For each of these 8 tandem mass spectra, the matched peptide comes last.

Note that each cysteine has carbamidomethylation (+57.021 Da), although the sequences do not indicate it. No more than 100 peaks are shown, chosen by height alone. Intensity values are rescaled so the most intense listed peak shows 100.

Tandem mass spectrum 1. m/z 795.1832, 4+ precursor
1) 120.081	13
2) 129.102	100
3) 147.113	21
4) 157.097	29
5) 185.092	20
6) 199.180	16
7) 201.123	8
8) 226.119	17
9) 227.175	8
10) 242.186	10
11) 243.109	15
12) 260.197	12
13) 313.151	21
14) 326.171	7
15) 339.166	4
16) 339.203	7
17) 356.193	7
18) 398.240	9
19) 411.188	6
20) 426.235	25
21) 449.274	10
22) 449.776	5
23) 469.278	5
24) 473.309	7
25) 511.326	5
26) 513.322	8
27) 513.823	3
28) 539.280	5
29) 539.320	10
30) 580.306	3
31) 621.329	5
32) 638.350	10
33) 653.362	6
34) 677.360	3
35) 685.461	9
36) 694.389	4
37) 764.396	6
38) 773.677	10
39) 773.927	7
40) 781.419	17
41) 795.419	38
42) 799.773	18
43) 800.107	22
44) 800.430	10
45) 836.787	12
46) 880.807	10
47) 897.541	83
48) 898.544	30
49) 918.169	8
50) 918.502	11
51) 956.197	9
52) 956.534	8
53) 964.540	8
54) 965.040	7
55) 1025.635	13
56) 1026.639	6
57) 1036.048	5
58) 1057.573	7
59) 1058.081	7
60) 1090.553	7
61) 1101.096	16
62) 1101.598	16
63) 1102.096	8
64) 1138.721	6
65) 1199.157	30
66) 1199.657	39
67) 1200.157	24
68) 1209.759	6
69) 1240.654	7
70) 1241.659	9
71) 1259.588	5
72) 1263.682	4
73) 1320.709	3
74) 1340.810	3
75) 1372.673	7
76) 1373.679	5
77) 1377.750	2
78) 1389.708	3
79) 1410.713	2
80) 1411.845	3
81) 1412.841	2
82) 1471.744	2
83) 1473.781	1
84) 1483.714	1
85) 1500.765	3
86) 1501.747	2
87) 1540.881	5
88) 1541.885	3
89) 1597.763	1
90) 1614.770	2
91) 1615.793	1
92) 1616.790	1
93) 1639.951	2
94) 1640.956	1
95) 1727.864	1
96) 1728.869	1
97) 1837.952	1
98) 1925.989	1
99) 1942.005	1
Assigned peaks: y1 147.113 | y2 260.197 | y4 473.309 | y6 685.461 | y8 897.541 | y8^2 449.274 | y9 1025.635 | y9^2 513.322 | y10 1138.721 | y11 1209.759 | y12 1340.810 | y13 1411.845 | y14 1540.881 | y15 1639.951 | y17^2 964.540 | y18^2 1057.573 | y19^2 1101.096 | y21^2 1199.157 | y21^3 799.773 | y24^3 918.169 | b2 185.092 | b3 313.151 | b4 426.235 | b5 539.320 | b6 653.362 | b7 781.419 | y1-H2O 129.102 | y2-H2O 242.186 | b7-NH3 764.396 | a2 157.097 | a4 398.240 | a5 511.326 | int LL-CO 199.180 | int PQ 226.119 | int LL 227.175 | int NQ 243.109 | int PDL 326.171 | int PQL 339.203 | int LNQ 356.193 | int QLLN 469.278 | int PDLVN 539.280 | int PDLVNV 638.350 | int PQLLNQ 694.389 | y8^2+i 449.776 | y9^2+i 513.823 | y21^3+i 800.107 | y8+i 898.544 | y24^3+i 918.502 | y17^2+i 965.040 | y9+i 1026.639 | y18^2+i 1058.081 | y19^2+i 1101.598 | y19^2+2i 1102.096 | y21^2+i 1199.657 | y21^2+2i 1200.157 | y13+i 1412.841 | y14+i 1541.885 | y15+i 1640.956
Top candidate: SPQLLNQPVSWCKVEAMALKPDLVNVIK [near certain]
Precursor mass error: -1.7 ppm | Matched intensity: 78%

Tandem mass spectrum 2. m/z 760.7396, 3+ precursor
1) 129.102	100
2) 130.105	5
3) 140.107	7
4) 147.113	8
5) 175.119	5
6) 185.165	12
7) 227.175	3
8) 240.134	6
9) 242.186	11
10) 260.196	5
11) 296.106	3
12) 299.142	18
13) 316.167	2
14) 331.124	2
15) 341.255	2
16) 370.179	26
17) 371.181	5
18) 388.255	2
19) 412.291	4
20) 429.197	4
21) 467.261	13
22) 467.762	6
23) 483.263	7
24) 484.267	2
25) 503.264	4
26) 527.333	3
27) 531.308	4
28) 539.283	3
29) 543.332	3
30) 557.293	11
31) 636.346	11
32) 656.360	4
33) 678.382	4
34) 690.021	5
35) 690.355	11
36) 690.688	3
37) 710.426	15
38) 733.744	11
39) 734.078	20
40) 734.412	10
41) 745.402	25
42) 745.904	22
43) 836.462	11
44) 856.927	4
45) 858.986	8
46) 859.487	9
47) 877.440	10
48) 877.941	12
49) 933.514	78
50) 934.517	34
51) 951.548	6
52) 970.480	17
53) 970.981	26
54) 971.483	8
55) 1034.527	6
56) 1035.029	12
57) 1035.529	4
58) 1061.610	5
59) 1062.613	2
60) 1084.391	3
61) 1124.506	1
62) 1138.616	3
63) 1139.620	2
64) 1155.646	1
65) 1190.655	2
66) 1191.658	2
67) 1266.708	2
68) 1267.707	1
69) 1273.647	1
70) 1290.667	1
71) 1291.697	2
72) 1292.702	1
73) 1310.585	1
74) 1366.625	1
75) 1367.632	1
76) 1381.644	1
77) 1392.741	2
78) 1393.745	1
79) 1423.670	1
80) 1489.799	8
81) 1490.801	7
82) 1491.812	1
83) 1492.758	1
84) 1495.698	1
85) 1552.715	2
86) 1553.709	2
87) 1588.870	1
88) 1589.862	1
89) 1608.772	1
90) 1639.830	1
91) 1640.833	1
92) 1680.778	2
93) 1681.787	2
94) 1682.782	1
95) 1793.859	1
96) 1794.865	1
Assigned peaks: y1 147.113 | y2 260.196 | y3 388.255 | y10 1290.667 | y12 1492.758 | y13 1639.830 | y14^2 877.440 | y15^2 970.480 | y16^2 1034.527 | y16^3 690.021 | b3 341.255 | b4 527.333 | y1-H2O 129.102 | y2-H2O 242.186 | y10-NH3 1273.647 | a2 185.165 | y1-H2O+i 130.105 | y16^3+i 690.355 | y16^3+2i 690.688 | y14^2+i 877.941 | y15^2+i 970.981 | y15^2+2i 971.483 | y16^2+i 1035.029 | y16^2+2i 1035.529 | y13+i 1640.833
Top candidate: VLKWNFTTPRDEYIEQLK [very likely]
Precursor mass error: +0.9 ppm | Matched intensity: 36%

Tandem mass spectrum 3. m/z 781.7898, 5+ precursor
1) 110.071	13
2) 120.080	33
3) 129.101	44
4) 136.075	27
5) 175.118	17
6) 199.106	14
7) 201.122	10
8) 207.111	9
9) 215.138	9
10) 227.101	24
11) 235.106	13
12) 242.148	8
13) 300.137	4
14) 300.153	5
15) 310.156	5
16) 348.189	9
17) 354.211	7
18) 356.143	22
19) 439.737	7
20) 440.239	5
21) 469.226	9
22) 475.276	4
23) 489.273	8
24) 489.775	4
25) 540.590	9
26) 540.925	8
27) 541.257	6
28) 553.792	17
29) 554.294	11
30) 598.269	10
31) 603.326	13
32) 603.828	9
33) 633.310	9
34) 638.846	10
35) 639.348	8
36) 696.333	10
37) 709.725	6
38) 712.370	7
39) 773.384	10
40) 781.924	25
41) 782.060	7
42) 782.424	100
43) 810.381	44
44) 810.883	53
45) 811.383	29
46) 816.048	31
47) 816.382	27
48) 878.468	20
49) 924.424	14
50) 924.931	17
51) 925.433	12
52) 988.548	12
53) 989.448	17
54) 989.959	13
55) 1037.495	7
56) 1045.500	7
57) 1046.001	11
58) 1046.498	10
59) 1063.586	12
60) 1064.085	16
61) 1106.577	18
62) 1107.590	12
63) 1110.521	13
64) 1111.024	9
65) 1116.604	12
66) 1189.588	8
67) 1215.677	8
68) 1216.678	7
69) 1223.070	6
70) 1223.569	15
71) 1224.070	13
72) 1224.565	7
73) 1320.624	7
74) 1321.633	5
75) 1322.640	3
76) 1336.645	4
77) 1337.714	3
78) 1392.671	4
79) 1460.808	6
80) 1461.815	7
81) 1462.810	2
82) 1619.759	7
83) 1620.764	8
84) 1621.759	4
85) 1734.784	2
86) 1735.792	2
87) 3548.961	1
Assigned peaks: y1 175.118 | y9 1189.588 | y10 1320.624 | y11^2 696.333 | y13 1619.759 | y13^2 810.381 | y13^3 540.590 | y14 1734.784 | y17^2 1045.500 | y20^2 1223.070 | b4 354.211 | b9 878.468 | b9^2 439.737 | b10^2 489.273 | b11 1106.577 | b11^2 553.792 | b12^2 603.326 | b13^2 638.846 | b15 1460.808 | int PMA 300.137 | int EVA 300.153 | int PEE 356.143 | int PEEL 469.226 | int PEELE 598.269 | imm H 110.071 | imm Y 136.075 | b9^2+i 440.239 | b10^2+i 489.775 | y13^3+i 540.925 | y13^3+2i 541.257 | b11^2+i 554.294 | b12^2+i 603.828 | b13^2+i 639.348 | y13^2+i 810.883 | y13^2+2i 811.383 | y17^2+i 1046.001 | y17^2+2i 1046.498 | b11+i 1107.590 | y20^2+i 1223.569 | y20^2+2i 1224.070 | y20^2+3i 1224.565 | y10+i 1321.633 | y10+2i 1322.640 | b15+i 1461.815 | b15+2i 1462.810 | y13+i 1620.764 | y13+2i 1621.759 | y14+i 1735.792
Top candidate: KGPAPELQGVEVALAPEELELDPMAMTQKYEEHVR [very likely]
Precursor mass error: -6.7 ppm | Matched intensity: 48%

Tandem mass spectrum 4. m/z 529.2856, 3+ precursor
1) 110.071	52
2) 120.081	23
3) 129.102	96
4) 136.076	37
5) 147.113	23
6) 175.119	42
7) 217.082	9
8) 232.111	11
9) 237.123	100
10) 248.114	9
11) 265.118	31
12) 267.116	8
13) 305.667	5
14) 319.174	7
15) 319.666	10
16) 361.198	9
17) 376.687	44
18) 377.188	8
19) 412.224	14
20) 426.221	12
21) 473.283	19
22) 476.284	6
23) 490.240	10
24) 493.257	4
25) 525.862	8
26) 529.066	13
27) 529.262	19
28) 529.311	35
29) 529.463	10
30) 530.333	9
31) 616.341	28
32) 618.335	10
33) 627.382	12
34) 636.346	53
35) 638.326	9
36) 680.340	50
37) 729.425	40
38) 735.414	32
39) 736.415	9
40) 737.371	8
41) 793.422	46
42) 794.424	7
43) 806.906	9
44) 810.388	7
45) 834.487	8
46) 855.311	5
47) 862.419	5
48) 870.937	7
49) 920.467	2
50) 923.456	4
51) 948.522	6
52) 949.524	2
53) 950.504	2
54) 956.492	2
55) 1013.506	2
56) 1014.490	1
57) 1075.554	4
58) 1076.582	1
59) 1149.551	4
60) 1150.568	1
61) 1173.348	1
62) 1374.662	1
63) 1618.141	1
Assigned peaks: y1 175.119 | y4 473.283 | y5 636.346 | y6 735.414 | y7 834.487 | y8 948.522 | b6 638.326 | b6^2 319.666 | b7^2 376.687 | b8^2 426.221 | b9 950.504 | prec^2 793.422 | imm H 110.071 | imm Y 136.076 | b7^2+i 377.188 | y6+i 736.415 | y8+i 949.524
Top candidate: DSKGLHNVVYGIQR [very likely]
Precursor mass error: -1.4 ppm | Matched intensity: 37%

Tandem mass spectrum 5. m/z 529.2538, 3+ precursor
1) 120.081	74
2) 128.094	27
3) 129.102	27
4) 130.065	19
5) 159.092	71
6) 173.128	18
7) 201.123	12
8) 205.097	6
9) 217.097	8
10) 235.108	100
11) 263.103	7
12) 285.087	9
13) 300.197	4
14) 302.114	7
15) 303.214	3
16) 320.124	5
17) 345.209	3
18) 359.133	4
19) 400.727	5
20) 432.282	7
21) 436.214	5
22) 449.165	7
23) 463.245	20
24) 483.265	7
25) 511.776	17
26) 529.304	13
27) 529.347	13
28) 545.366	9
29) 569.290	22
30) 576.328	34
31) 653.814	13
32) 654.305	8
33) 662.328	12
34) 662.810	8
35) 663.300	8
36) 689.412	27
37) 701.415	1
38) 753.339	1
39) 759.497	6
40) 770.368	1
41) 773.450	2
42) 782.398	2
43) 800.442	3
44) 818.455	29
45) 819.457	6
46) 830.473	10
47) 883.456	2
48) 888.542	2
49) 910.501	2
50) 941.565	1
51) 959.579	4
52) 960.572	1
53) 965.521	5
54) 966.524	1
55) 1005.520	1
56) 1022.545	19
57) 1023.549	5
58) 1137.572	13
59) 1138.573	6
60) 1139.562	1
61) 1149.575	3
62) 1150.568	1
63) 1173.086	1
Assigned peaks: y2 303.214 | y3 463.245 | y4 576.328 | y5 689.412 | y5^2 345.209 | y6 818.455 | y7 965.521 | y7^2 483.265 | y8 1022.545 | y8^2 511.776 | y9 1137.572 | y9^2 569.290 | y10^2 662.328 | b2 263.103 | y6-H2O 800.442 | y6-H2O^2 400.727 | y8-NH3 1005.520 | y10-NH3^2 653.814 | a2 235.108 | int GF 205.097 | int WD 302.114 | int DGF 320.124 | int WDG 359.133 | int DGFE 449.165 | imm F 120.081 | imm W 159.092 | y6+i 819.457 | y7+i 966.524 | y8+i 1023.549 | y9+i 1138.573
Top candidate: DFWDGFEIICKR [near certain]
Precursor mass error: +0.0 ppm | Matched intensity: 69%

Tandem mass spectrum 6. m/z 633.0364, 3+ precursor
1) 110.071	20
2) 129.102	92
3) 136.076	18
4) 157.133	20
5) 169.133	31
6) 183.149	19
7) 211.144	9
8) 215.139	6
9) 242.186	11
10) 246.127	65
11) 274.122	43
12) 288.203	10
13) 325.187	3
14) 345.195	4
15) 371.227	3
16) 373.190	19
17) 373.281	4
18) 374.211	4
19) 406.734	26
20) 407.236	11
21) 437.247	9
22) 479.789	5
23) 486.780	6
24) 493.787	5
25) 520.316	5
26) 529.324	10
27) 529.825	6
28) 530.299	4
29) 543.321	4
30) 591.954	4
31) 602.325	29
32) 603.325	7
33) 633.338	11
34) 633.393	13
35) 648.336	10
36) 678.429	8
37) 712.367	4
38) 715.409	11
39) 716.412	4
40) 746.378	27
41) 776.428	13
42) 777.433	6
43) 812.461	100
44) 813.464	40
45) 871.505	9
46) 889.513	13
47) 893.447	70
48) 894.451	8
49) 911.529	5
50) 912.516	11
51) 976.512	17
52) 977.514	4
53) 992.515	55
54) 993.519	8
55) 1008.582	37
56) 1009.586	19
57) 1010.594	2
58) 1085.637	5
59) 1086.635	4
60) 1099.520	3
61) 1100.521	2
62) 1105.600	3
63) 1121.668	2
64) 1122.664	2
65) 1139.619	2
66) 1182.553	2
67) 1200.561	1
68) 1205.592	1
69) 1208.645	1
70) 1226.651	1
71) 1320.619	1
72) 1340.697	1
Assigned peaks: y2 288.203 | y5 602.325 | y6 715.409 | y7 812.461 | y7^2 406.734 | y8 911.529 | y9 1008.582 | y10 1121.668 | b2 242.186 | b3 371.227 | b5 648.336 | b6 776.428 | b7 889.513 | b8^2 493.787 | b9 1085.637 | b9^2 543.321 | b7-H2O 871.505 | int PIN 325.187 | imm Y 136.076 | y7^2+i 407.236 | y5+i 603.325 | y6+i 716.412 | b6+i 777.433 | y7+i 813.464 | y9+i 1009.586 | y9+2i 1010.594 | b9+i 1086.635 | y10+i 1122.664
Top candidate: KLENYKIPVPINAELR [near certain]
Precursor mass error: +2.2 ppm | Matched intensity: 39%

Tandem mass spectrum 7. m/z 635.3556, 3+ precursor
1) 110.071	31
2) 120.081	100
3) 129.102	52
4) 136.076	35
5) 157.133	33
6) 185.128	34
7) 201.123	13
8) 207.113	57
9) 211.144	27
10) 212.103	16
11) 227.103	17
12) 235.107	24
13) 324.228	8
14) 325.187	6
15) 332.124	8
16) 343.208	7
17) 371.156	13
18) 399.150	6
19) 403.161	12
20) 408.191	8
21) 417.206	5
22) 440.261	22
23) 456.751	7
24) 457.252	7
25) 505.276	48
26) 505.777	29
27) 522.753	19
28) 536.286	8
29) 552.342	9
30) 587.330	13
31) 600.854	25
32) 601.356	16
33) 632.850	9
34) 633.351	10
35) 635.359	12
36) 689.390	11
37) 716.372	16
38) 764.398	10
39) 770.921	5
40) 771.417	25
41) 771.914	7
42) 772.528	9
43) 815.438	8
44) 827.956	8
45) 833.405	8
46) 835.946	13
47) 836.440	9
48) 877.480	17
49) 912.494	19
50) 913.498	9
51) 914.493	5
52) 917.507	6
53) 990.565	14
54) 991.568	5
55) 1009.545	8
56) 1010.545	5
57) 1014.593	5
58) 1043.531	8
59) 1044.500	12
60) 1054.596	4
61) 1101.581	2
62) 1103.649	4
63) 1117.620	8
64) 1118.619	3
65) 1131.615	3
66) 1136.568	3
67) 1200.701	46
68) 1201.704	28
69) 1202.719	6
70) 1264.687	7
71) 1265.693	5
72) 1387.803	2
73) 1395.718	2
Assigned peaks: y3 408.191 | y4 536.286 | y5^2 325.187 | y6 764.398 | y7 877.480 | y8 990.565 | y9 1103.649 | y10 1200.701 | y10^2 600.854 | b2 185.128 | y1-H2O 129.102 | a2 157.133 | prec^3 635.359 | int PLI 324.228 | int PLIID 552.342 | imm F 120.081 | y10^2+i 601.356 | y8+i 991.568 | y10+i 1201.704
Top candidate: LAADFSVPLIIDIKCTK [near certain]
Precursor mass error: -2.0 ppm | Matched intensity: 39%

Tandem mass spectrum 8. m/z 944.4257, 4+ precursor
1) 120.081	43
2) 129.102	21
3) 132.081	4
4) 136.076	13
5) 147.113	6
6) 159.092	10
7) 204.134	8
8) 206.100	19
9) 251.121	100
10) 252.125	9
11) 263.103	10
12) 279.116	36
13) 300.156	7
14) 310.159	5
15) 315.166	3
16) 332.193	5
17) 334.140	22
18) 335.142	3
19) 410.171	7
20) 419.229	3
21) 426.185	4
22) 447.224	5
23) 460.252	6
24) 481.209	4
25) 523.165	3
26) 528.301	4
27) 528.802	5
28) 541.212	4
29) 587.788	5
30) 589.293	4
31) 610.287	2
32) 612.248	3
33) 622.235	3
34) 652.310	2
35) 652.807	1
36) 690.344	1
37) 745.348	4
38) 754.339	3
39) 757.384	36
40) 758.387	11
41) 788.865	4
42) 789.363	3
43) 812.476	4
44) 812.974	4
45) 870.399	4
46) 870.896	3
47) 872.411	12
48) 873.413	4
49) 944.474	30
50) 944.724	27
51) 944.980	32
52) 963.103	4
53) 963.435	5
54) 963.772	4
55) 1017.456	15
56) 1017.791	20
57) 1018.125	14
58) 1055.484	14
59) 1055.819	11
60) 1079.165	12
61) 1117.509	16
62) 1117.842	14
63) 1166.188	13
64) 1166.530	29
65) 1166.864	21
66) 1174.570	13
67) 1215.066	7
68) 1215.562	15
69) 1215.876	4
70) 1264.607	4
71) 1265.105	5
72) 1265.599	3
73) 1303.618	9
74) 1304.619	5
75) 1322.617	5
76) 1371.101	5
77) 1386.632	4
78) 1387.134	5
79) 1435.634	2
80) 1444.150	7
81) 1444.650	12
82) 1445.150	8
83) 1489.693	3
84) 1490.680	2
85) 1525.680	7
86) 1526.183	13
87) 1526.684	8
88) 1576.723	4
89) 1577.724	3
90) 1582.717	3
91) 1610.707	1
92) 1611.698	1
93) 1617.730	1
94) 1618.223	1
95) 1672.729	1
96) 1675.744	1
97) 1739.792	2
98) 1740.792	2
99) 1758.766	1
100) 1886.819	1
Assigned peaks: y1 147.113 | y2 204.134 | y3 332.193 | y4 460.252 | y5 589.293 | y7 757.384 | y8 872.411 | y11 1174.570 | y11^2 587.788 | y12 1303.618 | y12^2 652.310 | y13 1489.693 | y13^2 745.348 | y14 1576.723 | y14^2 788.865 | y15 1739.792 | y15^2 870.399 | y21^2 1215.066 | y22^2 1264.607 | y24^2 1386.632 | y25^2 1444.150 | y25^3 963.103 | y26^2 1525.680 | y26^3 1017.456 | y28^2 1617.730 | y30^3 1166.188 | b2 279.116 | b3 426.185 | b4 541.212 | b5 612.248 | y1-H2O 129.102 | y3-NH3 315.166 | y25-NH3^2 1435.634 | a2 251.121 | int FD 263.103 | int DAL 300.156 | int FDA 334.140 | int FFD 410.171 | int FDAL 447.224 | int FFDA 481.209 | int YDED 523.165 | imm F 120.081 | imm Y 136.076 | imm W 159.092 | a2+i 252.125 | int FDA+i 335.142 | y12^2+i 652.807 | y7+i 758.387 | y14^2+i 789.363 | y15^2+i 870.896 | y8+i 873.413 | y25^3+i 963.435 | y25^3+2i 963.772 | y26^3+i 1017.791 | y26^3+2i 1018.125 | y30^3+i 1166.530 | y30^3+2i 1166.864 | y21^2+i 1215.562 | y22^2+i 1265.105 | y22^2+2i 1265.599 | y12+i 1304.619 | y24^2+i 1387.134 | y25^2+i 1444.650 | y25^2+2i 1445.150 | y26^2+i 1526.183 | y26^2+2i 1526.684 | y14+i 1577.724 | y28^2+i 1618.223 | y15+i 1740.792
Top candidate: MFFDALYDEDVVKEDAFYSWESSKDPAEQQGK [near certain]
Precursor mass error: +0.5 ppm | Matched intensity: 74%

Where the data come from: The sample material stems from Homo sapiens. Enzyme used for proteolysis: trypsin. Fragment ions were generated by HCD.